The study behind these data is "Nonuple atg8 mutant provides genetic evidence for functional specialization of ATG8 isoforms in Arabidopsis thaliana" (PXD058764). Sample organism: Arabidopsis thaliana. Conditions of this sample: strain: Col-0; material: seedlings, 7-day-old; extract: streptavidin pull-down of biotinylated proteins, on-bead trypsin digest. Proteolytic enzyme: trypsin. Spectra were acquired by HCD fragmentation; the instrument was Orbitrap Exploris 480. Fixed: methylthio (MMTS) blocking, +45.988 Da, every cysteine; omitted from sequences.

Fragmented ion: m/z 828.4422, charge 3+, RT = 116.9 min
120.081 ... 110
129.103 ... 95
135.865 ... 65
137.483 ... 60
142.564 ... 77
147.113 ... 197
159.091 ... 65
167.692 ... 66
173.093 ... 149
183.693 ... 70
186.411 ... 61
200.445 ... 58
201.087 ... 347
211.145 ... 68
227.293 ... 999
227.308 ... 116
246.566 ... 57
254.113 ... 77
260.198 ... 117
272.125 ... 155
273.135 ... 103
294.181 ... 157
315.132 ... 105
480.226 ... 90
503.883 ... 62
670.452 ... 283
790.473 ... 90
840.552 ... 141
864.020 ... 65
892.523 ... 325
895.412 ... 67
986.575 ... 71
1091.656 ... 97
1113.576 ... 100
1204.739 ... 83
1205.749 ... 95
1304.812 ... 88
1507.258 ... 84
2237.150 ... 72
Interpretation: EAAENWGFFQVINHGIPLTVLK (strong, 90%)
Error: +1.6 ppm | Cleavages seen: 8 of 21 | Protein: 1-aminocyclopropane-1-carboxylate oxidase homolog 9 (At5g43440, Q9LSW7) | Organism: Arabidopsis thaliana | Observed mass: 2482.305 Da | Residues the ladder does not order: E1-A2, E4-V11, N13-H14, G15-I16, P17-V20
Explained peaks: y1 (147.113); y2 (260.198); y6 (670.452); y8 (840.552); y10 (1091.656); y11 (1204.739); b2 (201.087); b3 (272.125); y1-H2O (129.103); b3-H2O (254.113); a2 (173.093); internal AEN (315.132); internal GFFQ (480.226); Imm-F (120.081); Imm-W (159.091); y11 isotope (1205.749)